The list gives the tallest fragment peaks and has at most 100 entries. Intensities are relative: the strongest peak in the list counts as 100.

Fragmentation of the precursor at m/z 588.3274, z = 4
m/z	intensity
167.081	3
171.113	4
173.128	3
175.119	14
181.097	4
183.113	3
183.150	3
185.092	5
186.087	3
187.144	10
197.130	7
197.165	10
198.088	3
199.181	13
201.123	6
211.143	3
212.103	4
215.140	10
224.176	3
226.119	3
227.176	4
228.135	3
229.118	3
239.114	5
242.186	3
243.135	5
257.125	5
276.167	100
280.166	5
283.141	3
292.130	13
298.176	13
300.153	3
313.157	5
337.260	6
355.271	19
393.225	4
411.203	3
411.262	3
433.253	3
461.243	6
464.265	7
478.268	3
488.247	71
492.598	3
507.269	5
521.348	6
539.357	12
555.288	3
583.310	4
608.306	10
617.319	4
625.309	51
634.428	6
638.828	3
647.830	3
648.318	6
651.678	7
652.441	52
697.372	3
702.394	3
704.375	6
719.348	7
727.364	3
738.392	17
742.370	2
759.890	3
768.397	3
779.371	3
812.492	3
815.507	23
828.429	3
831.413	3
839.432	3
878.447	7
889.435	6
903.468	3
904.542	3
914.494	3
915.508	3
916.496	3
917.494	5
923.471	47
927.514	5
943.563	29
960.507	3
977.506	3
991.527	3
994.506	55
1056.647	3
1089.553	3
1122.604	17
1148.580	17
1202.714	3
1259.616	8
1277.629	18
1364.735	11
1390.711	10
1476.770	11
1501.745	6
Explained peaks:
y1 +R: 175.119
y2 +T: 276.167
y4 +PD: 488.247
y5 +H: 625.309
y5++: 313.157
y6 +I: 738.392
y8 +GQ: 923.471
y9 +A: 994.506
y10++ +K[Carbamyl]: 583.310
y11++ +E: 647.830
y12++ +L: 704.375
y13++ +Q: 768.397
b2 +KL: 242.186
b3 +L: 355.271
b5 +PS: 539.357
b6 +L: 652.441
b7 +Y: 815.507
b8 +Q: 943.563
b9 +L: 1056.647
y10-NH3: 1148.580
y11-NH3: 1277.629
y11-H2O++: 638.828
y12-NH3: 1390.711
y13-NH3++: 759.890
b2-H2O: 224.176
b3-H2O: 337.260
b5-H2O: 521.348
b6-H2O: 634.428
int(PS-H2O): 167.081
int(SL-CO): 173.128
int(SL-H2O): 183.113
int(LP-CO): 183.150
int(PS): 185.092
int(GQ): 186.087
int(LL-CO): 199.181
int(SL): 201.123
int(LP): 211.143
int(LE-CO): 215.140
int(LL): 227.176
int(LE): 243.135
int(AGQ): 257.125
int(LPS-H2O): 280.166
int(YQ): 292.130
int(LPS): 298.176
int(LLPS): 411.262
int(PSLY): 461.243
Sequence: KLLPSLYQLEK[Carbamyl]AGQIHPDTR, 45%; KLLPSLYQLEK[Carbamyl]AGQLHPDTR, 45%
Leucine and isoleucine cannot be told apart here.
Observed mass: 2349.280 Da

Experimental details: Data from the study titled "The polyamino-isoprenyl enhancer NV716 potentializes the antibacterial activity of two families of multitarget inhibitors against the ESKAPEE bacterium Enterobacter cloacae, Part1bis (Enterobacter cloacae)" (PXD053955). The sample under study is from Enterobacter cloacae. The sample: strain: ATCC 23355; material: cell lysate; extract: streptavidin enrichment of click-labelled proteins. For digestion, trypsin was used. Data acquired on Q Exactive Plus. Peaks come from MaxQuant's processed lists, in which most multiply charged fragments are given as 1+.